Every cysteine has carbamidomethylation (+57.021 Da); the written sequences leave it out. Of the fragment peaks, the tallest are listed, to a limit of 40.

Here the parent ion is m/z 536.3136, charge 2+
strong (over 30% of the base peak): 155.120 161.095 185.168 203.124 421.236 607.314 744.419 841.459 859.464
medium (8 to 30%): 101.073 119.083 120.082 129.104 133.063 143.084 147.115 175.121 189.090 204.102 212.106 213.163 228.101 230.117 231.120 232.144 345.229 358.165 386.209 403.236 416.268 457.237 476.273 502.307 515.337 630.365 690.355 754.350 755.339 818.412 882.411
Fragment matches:
y1 147.115
y3 403.236
y4 502.307
y7 859.464
b2 213.163
b4 457.237
y1-H2O 129.104
y3-NH3 386.209
y7-H2O 841.459
a2 185.168
int. IDE 358.165
imm Q 101.073
Peptide: VIDELVQQK
Confidence in the match: almost certain, 99%
Close rivals: none
Formula: C47H82N12O16
Calculated monoisotopic mass: 1070.5972 Da
Explained intensity: 37%
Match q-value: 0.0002
Residues whose order the peaks leave open: V1-I2, D3-E4
Likely interfering peptide: TSGAM[Oxidation]MMLGR [z=2] - y1 175.121, b2 189.090, y2 232.144, y3 345.229, y4 476.273, y5 607.314, y6 754.350, y8 882.411

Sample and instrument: Sample conditions: material: bacterial cells; medium: meat simulation medium; time: exponential growth phase. Proteins were digested with trypsin. MS2 spectra: HCD, acquired on Q Exactive HF-X.